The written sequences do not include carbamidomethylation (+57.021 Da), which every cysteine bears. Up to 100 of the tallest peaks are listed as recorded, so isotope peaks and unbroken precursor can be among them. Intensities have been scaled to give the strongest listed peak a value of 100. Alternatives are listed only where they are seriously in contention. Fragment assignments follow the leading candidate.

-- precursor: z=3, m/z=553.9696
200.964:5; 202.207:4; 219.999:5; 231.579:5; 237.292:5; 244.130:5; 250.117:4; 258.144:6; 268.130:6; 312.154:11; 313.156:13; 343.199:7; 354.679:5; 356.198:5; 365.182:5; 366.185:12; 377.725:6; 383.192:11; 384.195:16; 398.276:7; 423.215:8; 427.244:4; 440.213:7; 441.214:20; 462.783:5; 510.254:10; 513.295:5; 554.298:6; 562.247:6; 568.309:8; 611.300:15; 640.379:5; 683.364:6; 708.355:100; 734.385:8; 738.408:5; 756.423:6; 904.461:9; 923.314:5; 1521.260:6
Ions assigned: 423.22 [y3] | 510.25 [y4] | 611.30 [y5] | 708.36 [y6] | 354.68 [y6++] | 904.46 [y8] | 398.28 [b4] | 513.30 [b5] | 756.42 [b7] | 427.24 [b8++] | 258.14 [y2-H2O] | 738.41 [b7-H2O] | 244.13 [internal DK] | 312.15 [internal DPV] | 343.20 [internal KVD] | 562.25 [internal PTSFE]
Candidate peptides:
1. AVKVDKDPVPTSFEK - very strong
Chemical formula: C75H122N18O24 | Calculated monoisotopic mass: 1658.8879 Da | Precursor mass error: -0.6 ppm | Share of listed intensity explained: 54% | Bonds covered: 8 of 14 | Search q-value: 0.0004 | Measured neutral mass: 1658.887 Da | Stretches of unproven order: A1-V4, K6-D7, F13-K15

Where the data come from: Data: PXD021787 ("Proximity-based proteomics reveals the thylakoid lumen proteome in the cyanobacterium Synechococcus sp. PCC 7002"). The study's record names Synechococcus sp. and Picosynechococcus sp. PCC 7002. Recorded for this sample: strain: PCC 7002; material: cells; medium: A+ medium, 37 °C, continuous light; treatment: biotin-phenol 2.5 mM 30 min then H2O2 10 mM 1 min (APEX2 labelling); extract: streptavidin enrichment of biotinylated proteins, on-bead trypsin digest. The proteins were cleaved with trypsin. The instrument in this experiment was Q Exactive HF-X. The peak lists were processed by MaxQuant, which moves fragments of known charge to their 1+ m/z.